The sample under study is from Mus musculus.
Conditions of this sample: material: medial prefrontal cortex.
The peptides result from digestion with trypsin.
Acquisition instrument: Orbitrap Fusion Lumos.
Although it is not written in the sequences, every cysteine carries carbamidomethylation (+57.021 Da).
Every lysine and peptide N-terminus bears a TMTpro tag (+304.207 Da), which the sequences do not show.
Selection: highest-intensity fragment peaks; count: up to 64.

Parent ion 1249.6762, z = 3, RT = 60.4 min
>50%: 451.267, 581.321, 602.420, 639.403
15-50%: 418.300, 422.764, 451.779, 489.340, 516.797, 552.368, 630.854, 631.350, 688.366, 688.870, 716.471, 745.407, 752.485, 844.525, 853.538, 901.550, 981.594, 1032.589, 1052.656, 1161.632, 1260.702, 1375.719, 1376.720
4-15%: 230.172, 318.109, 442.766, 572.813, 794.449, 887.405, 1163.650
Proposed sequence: LAINQGMEVDLVTGLAIEEACYAQTISTK, confident
PTMs: only the fixed ones; Monoisotopic mass: 3745.9767 Da; Matched intensity: 62%; Backbone bonds with an ion: 16 of 28; Protein: Methylglutaconyl-CoA hydratase, mitochondrial (Auh, Q9JLZ3); Protein positions: 266-294; Precursor neutral mass: 3746.007 Da; Order not shown by the fragments: L11-A20, C21-A23, T28-K29
Peak labels: y3 at 639.403; b3 at 602.420; b5 at 844.525; b2 at 489.340; b4 at 716.471; b7 at 1032.589; b10 isotope at 1376.720; b10 at 1375.719; b6 at 901.550; b1 at 418.300; y4 at 752.485; b8 at 1161.632; y5 at 853.538; y9(2+) isotope at 688.870; y9(2+) at 688.366; y2 at 552.368; y6 at 981.594; b9 at 1260.702